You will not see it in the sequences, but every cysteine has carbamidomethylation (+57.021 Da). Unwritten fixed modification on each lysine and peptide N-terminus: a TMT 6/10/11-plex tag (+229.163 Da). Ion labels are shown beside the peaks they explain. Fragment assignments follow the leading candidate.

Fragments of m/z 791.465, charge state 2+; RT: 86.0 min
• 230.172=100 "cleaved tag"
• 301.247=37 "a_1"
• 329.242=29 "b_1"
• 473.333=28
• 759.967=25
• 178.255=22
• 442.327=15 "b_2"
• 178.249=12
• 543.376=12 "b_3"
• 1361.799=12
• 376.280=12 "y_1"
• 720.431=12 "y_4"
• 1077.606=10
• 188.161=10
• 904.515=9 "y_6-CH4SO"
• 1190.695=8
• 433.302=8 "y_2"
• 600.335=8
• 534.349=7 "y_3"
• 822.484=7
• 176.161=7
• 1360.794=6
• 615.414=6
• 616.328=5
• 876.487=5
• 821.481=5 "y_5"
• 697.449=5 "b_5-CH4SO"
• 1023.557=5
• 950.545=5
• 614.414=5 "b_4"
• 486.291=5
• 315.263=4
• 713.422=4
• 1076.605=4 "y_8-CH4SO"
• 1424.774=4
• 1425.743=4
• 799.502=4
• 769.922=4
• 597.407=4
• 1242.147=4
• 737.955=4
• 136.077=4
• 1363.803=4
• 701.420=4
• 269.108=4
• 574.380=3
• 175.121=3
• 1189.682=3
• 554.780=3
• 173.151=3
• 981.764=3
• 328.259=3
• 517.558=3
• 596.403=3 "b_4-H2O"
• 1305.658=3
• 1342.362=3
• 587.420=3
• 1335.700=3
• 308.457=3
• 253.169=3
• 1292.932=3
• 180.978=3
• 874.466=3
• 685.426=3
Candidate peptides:
* VITAM(+15.99)TWTGK (high)
Mods: oxidation on M5
Backbone bonds with an ion: 9 of 9
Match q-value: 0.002
From protein: Putative cell wall binding repeat 2-containing protein (Dhaf_4483, B8FWI6)
Species: Desulfitobacterium hafniense
Observed mass: 1580.915 Da
Peptide ends: one end was not made by the enzyme
Residues the ladder does not order: none

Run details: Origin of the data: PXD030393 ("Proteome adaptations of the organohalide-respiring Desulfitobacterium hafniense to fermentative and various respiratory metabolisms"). Source organism: Desulfitobacterium hafniense DCB-2. Sample conditions: strain: DCB-2; material: cells; extract: OFF-Gel peptide fraction; fraction: 12. Protease: trypsin. Run on Orbitrap Fusion Lumos, fragmented with HCD.